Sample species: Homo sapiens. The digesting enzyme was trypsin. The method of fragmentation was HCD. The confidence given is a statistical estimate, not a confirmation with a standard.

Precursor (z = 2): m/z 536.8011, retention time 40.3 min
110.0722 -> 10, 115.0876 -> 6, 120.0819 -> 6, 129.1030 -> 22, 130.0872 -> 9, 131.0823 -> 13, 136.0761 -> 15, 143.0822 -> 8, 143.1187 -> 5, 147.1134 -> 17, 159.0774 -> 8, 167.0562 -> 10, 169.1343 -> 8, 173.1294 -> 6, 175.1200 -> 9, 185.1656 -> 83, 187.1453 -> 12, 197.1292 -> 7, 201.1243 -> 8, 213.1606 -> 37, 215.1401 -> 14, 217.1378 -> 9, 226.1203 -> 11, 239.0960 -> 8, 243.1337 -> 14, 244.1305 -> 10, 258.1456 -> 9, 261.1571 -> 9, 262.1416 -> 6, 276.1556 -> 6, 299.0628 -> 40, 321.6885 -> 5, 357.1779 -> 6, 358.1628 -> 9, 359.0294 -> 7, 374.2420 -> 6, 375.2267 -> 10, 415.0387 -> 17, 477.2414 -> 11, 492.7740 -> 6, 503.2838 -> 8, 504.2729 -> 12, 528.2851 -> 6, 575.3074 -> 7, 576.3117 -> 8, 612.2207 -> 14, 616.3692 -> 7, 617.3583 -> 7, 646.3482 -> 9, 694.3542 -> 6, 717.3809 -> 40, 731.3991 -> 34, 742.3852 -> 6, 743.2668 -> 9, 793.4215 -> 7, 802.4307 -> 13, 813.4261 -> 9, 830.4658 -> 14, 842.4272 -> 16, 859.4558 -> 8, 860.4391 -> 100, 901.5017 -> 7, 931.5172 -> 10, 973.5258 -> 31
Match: VLEN[Deamidated]IELNK - probable / VLENIELN[Deamidated]K - outside chance
Modifications: deamidation on N4; Chemical formula: C47H81N11O17; Calculated mass: 1071.5812 Da; Bonds covered: 8 of 8; Precursor neutral mass: 1071.588 Da; Residues whose order the peaks leave open: none
Matched peaks under the best match:
  129.1030 y1-H2O
  130.0872 y1-NH3
  147.1134 y1
  185.1656 a2
  213.1606 b2
  215.1401 int(LE-CO)
  243.1337 int(LE)
  244.1305 y2-NH3
  261.1571 y2
  357.1779 int(ELN)
  358.1628 int(LEN[Deamidated])
  374.2420 y3
  503.2838 y4
  528.2851 precursor-NH3^2
  616.3692 y5
  731.3991 y6
  842.4272 y7-H2O
  860.4391 y7
  973.5258 y8